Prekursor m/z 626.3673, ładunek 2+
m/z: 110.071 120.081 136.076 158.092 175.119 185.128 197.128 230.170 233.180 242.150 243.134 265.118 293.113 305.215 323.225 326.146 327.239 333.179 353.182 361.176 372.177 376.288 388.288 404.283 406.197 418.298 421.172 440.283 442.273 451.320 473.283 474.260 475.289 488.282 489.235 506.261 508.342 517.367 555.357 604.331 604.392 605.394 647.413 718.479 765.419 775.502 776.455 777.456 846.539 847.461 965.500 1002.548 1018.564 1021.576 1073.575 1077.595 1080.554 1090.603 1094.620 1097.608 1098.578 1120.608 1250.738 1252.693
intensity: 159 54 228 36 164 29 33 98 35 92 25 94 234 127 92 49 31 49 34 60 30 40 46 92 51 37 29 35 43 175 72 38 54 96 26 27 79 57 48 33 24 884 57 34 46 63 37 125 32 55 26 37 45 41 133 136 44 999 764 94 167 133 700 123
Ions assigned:
- 136.076: imm Y
- 242.150: LAG internal
- 265.118: a2
- 293.113: b2
- 305.215: whole tag
- 406.197: b3
- 451.320: y1
- 508.342: y2
- 605.394: y3
- 718.479: y4
- 775.502: y5
- 846.539: y6
Call: YELAGLPGK[+304.2071] - 0.99
Intensity explained: 27%
Bond coverage: 7 of 8
Residues whose order the peaks leave open: Y1-E2

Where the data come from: Sample source (organism): Rattus norvegicus. Experimental condition: material: hippocampus; time: young adult (8 weeks old at start); tmt mix: ethanol gavage and water gavage rats; fraction: 22. Peptides were generated by digestion with trypsin. Acquired on Q Exactive HF.